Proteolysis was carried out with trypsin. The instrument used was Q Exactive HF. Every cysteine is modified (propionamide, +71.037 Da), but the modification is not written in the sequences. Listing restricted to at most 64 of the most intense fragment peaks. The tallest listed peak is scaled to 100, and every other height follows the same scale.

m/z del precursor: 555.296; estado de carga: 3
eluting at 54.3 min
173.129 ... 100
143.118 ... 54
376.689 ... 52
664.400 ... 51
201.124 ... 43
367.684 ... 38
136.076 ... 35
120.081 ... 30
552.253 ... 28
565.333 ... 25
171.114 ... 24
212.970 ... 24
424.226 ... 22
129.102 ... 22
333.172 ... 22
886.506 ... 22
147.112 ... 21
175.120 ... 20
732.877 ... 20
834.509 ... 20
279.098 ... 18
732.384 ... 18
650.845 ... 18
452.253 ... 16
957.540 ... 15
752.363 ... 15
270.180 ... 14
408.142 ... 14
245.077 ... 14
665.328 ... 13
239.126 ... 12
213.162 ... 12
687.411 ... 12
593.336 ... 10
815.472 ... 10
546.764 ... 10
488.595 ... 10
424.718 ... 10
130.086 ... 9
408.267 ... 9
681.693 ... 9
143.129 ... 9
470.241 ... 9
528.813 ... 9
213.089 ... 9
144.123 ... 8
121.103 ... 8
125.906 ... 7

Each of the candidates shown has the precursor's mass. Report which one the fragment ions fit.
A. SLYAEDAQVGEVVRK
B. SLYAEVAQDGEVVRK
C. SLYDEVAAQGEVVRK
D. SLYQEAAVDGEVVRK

C, namely SLYDEVAAQGEVVRK. The b and y ion matches total 5 for A, 5 for B, 10 for C and 5 for D.

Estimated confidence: high
Ion assignments:
147.112  y1 +K
687.411  y6
815.472  y7 +Q
886.506  y8 +A
957.540  y9 +A
528.813  y10(2+) +V
593.336  y11(2+) +E
650.845  y12(2+) +D
732.384  y13(2+) +Y
201.124  b2 +SL
129.102  y1-18
130.086  y1-17
173.129  a2
408.142  int(YDE)
136.076  Imm-Y